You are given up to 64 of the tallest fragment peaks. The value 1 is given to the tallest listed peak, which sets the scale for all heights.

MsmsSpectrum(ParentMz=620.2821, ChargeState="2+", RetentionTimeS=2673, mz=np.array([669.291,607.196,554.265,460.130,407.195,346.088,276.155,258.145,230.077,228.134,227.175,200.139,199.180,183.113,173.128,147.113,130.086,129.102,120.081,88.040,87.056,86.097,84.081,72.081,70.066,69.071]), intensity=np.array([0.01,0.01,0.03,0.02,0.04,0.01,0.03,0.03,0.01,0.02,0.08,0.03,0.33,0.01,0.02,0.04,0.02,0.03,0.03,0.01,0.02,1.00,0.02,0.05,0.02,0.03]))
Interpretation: ILNDDDFMEK, probability 99%
Modifications: none
Elemental formula: C53H82N12O20S
Monoisotopic mass: 1238.5489 Da
Mass error: +0.6 ppm
Intensity explained: 93%
Protein: Thymidylate synthase (thyA, A0ABM9MZU8)
Residues the ladder does not order: N3-D5
Peak assignments: 147.113 [y1]; 276.155 [y2]; 407.195 [y3]; 554.265 [y4]; 669.291 [y5]; 227.175 [b2]; 129.102 [y1-H2O]; 130.086 [y1-NH3]; 258.145 [y2-H2O]; 199.180 [a2]; 200.139 [internal LN-CO]; 228.134 [internal LN]; 230.077 [internal ND]; 346.088 [internal DDD]; 460.130 [internal NDDD]; 84.081 [immonium K-NH3]; 86.097 [immonium L/I]; 87.056 [immonium N]; 88.040 [immonium D]; 120.081 [immonium F]

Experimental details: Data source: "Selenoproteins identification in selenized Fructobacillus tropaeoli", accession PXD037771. Material from Fructobacillus tropaeoli was analysed. Experimental condition: strain: CRL 2034; material: cell-free extract; medium: MRSf; time: 24 h growth; extract: size-exclusion chromatography selenium peak fraction, trypsin digest. Proteins were proteolysed with trypsin. For these measurements the instrument was Q Exactive HF and fragmentation was done by HCD.